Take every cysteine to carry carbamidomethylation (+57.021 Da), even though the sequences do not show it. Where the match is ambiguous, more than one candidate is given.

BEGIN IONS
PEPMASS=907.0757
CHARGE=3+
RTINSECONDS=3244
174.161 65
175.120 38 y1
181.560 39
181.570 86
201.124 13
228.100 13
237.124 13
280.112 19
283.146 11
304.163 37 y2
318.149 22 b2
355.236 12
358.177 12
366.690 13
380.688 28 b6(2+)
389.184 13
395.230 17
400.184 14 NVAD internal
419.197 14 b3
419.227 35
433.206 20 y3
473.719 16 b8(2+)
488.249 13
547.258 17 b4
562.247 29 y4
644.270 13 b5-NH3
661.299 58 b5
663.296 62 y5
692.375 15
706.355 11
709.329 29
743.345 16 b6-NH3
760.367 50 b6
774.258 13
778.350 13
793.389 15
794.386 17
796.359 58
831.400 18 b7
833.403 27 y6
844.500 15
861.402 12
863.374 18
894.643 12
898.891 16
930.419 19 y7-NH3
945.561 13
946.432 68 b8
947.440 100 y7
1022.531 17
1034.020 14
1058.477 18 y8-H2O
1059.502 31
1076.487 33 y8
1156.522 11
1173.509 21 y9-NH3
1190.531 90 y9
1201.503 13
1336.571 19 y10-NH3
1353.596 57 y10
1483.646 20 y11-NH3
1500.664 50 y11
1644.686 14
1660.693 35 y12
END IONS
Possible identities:
  K[Acetyl]M[Oxidation]TQNVADICFYNENK[Acetyl]TEEER (fairly high)
  [Acetyl]-KM[Oxidation]TQNVADICFYNENK[Acetyl]TEEER (very low)
These differ only in where the modification sits.
Modifications: acetylation on K1, oxidation on M2 and acetylation on K16
Mass error: +5.6 ppm
Intensity explained: 58%
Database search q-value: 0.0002
Source protein: ADP-ribosylation factor guanine nucleotide-exchange factor SEC7 (SEC7, P11075)

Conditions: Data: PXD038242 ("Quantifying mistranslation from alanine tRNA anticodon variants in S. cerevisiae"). Source species: Saccharomyces cerevisiae. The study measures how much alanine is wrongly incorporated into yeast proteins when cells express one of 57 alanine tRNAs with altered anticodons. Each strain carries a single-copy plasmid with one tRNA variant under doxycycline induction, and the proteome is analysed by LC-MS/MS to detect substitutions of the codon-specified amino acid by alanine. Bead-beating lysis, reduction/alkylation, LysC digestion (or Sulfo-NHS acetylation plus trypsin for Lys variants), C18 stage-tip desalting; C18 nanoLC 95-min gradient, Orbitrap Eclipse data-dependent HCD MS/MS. Conditions of this sample: material: cells; medium: medium lacking leucine and uracil. Peptides were generated by digestion with trypsin. Acquisition: HCD on Orbitrap Eclipse.